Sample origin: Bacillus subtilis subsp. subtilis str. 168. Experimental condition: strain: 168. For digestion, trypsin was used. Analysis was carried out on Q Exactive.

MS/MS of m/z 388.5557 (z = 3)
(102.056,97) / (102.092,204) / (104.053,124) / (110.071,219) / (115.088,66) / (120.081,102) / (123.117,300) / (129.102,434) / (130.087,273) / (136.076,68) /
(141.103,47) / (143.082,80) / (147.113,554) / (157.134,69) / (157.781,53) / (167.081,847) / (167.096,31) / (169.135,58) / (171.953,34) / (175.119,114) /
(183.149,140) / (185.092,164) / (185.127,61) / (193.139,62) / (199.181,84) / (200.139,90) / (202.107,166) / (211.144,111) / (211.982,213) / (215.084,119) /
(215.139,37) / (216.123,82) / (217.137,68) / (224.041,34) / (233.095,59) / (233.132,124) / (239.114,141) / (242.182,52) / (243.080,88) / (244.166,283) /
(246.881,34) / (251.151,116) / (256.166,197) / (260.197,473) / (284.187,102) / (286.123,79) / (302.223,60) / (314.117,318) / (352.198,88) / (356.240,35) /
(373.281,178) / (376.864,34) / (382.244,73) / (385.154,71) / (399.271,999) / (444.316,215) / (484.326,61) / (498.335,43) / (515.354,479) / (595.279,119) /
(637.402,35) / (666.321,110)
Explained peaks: H immonium (110.071), y3²⁺ (200.139), b2 (239.114), y2 (302.223), b3 (352.198), y3-NH3 (382.244), y3 (399.271), y4 (498.335), b5 (595.279), b6 (666.321)
Candidates: {"THLQDAVPIR[Methyl]": 0.60}